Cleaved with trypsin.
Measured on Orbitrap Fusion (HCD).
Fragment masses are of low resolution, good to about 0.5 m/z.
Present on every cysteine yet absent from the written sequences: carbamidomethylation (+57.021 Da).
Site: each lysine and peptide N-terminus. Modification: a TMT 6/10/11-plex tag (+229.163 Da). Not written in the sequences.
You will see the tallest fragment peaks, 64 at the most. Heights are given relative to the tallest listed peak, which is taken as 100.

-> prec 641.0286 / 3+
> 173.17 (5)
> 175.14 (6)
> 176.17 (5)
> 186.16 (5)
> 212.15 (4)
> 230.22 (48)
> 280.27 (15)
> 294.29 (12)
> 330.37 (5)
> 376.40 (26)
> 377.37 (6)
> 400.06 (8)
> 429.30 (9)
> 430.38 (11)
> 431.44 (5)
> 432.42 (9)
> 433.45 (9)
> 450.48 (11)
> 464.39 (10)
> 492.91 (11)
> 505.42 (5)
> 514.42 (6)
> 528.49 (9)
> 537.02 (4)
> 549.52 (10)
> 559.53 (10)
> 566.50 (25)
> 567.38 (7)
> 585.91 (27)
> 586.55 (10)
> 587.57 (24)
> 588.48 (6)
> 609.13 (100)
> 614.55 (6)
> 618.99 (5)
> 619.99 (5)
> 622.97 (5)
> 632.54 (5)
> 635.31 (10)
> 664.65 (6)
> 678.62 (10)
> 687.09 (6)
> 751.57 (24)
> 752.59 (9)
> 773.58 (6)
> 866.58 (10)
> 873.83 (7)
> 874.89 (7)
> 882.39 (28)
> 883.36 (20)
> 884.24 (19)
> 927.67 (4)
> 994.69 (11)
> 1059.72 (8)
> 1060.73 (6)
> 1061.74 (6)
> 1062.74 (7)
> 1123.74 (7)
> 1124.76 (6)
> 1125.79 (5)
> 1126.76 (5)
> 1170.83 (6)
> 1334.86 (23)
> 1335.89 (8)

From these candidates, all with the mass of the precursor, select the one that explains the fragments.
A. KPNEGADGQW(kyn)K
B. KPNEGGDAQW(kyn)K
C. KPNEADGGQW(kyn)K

Answer: A
Count of matched b and y ions: 21 for A, 15 for B and 17 for C.

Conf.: good, 90%
Matched peaks:
m/z 294.29: b1 2+
m/z 376.40: y1
m/z 377.37: y1 iso1
m/z 400.06: b3 2+
m/z 464.39: b4 2+
m/z 492.91: b5 2+
m/z 528.49: b6 2+
m/z 549.52: y2-NH3
m/z 559.53: a1
m/z 566.50: y2
m/z 567.38: y2 iso1
m/z 585.91: b7 2+
m/z 587.57: b1
m/z 588.48: b1 iso1
m/z 614.55: b8 2+
m/z 635.31: prec-H2O 3+
m/z 678.62: b9 2+
m/z 751.57: y4
m/z 752.59: y4 iso1
m/z 773.58: b10 2+
m/z 866.58: y5
m/z 927.67: b4
m/z 994.69: y7
m/z 1123.74: y8
m/z 1124.76: y8 iso1
m/z 1170.83: b7
m/z 1334.86: y10
m/z 1335.89: y10 iso1